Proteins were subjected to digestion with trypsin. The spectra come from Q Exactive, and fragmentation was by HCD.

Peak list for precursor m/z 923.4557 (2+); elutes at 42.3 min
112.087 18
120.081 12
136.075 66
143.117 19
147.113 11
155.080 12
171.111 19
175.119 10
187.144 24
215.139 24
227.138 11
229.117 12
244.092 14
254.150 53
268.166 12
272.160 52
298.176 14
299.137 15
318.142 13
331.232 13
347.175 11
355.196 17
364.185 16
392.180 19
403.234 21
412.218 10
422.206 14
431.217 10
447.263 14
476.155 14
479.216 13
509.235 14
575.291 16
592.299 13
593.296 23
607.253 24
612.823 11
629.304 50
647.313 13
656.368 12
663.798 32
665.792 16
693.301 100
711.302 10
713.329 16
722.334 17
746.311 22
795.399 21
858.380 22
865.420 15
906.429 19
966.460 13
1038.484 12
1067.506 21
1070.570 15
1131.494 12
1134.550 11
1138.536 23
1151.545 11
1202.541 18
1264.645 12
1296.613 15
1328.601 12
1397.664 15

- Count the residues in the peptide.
  It has 18 residues.

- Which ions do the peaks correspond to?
  y1+ +K 147.113, y4+ +GM(+15.99)A 422.206, y5+ +S 509.235, y6+ +W(+15.99) 711.302, y7+ +F 858.380, y10+ +TTA 1131.494, y11+ +A 1202.541, b2+ +GI 171.111, b3+ +T 272.160, y3-H2O+ 347.175, y6-CH4SO+ 647.313, y6-H2O+ 693.301, y8-CH4SO+ 865.420, y9-CH4SO+ 966.460, y10-CH4SO+ 1067.506, y13-CH4SO+ 1296.613, y14-CH4SO+ 1397.664, y14-H2O++ 722.334, b3-H2O+ 254.150, a2+ 143.117, immonium F 120.081

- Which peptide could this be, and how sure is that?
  {"GITITSAATTAFW(+15.99)SGM(+15.99)AK": "high, 90%"}

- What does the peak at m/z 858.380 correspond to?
  The peak at m/z 858.380 is assigned to y7+, which represents the last 7 residues (FWSGMAK), charge 1+.